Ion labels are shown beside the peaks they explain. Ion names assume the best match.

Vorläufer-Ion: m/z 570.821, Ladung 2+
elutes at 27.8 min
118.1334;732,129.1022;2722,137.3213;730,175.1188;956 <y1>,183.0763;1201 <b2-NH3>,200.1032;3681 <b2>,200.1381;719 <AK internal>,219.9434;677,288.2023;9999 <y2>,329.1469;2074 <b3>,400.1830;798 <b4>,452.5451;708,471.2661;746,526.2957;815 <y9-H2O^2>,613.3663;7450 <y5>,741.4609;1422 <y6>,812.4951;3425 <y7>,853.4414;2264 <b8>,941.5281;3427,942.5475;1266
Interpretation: AQEAKPLDIR
P(correct): 0.99
Molecular formula: C49H85N15O16
Calculated mass: 1139.6299 Da
Share of listed intensity explained: 76%
Bonds covered: 6 of 9
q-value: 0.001
Protein match: Formate--tetrahydrofolate ligase (fhs, A0A4P9C900)
Position in protein: 10-19
Taxon: Eubacterium maltosivorans
Stretches of unproven order: A1-Q2, P6-D8

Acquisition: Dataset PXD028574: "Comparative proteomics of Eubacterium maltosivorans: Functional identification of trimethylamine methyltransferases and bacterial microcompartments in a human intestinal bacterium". The material is from Eubacterium maltosivorans. Sample details: material: cells; medium: basal medium with 2.5 g/L peptone and 2.5 g/L yeast extract; treatment: betaine; dose: 20 mM; time: late exponential phase. Digested with trypsin. The peptide ions were fragmented by HCD; the mass spectrometer was Orbitrap Exploris 480.